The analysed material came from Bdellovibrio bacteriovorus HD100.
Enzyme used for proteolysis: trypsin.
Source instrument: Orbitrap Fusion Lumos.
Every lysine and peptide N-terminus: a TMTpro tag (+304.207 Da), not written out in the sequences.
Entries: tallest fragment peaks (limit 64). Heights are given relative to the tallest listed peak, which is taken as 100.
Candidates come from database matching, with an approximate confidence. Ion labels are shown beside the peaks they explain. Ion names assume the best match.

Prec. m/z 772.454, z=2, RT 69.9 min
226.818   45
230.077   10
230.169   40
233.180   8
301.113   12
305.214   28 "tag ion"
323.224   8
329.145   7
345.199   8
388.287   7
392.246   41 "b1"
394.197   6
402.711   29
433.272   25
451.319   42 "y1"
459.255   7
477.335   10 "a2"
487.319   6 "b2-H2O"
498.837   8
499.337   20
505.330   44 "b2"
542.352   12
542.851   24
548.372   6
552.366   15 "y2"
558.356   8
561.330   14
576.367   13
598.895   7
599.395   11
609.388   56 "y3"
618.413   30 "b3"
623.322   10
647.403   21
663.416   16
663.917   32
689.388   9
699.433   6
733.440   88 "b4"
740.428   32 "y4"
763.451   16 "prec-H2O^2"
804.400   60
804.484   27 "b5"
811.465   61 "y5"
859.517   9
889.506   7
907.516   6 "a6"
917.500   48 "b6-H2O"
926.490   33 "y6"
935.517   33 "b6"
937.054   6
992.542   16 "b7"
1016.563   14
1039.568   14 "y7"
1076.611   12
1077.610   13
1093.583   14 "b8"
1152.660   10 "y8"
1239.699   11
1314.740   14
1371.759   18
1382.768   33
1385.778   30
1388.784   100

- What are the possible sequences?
  1. SLIDAMGTK, very strong, 99%

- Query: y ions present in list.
  y1, y2, y3, y4, y5, y6, y7 and y8.

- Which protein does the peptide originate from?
  Serine protease/subtilase (Bd1283, Q6MNH2), residues 444 to 452.